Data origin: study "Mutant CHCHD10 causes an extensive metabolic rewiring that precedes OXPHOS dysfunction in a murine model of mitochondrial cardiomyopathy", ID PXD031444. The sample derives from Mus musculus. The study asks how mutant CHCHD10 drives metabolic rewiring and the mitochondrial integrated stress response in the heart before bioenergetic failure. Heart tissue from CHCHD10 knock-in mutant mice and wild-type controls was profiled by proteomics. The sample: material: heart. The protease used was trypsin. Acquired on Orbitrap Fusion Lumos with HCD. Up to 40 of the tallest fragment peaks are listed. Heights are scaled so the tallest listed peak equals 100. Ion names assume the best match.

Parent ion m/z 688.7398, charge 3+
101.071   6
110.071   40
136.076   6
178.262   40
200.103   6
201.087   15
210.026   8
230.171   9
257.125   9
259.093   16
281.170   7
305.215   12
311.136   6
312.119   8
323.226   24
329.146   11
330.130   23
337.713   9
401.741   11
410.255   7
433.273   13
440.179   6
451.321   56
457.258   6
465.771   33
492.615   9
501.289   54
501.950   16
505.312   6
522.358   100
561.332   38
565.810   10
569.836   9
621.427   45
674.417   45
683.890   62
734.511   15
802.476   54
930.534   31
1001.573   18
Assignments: 522.358 -> y2, 451.321 -> y1, 802.476 -> b4, 674.417 -> b3, 621.427 -> y3, 561.332 -> b2, 930.534 -> b5, 330.130 -> internal AEE, 1001.573 -> b6, 259.093 -> internal EE, 734.511 -> y4, 201.087 -> internal AE, 433.273 -> b1, 305.215 -> whole tag, 329.146 -> internal QAE, 257.125 -> internal QQ, 312.119 -> internal AEE-H2O, 200.103 -> internal QA, 311.136 -> internal QAE-H2O, 101.071 -> immonium Q
Sequences that fit:
1. [TMTpro]-QQLQQAEEALVAK[TMTpro] [99%]
Modifications: a TMTpro tag on the N-terminus and a TMTpro tag on K13
Precursor error: +5.0 ppm
Matched intensity: 59%
Backbone bonds with an ion: 10 of 12
Taxon: Mus musculus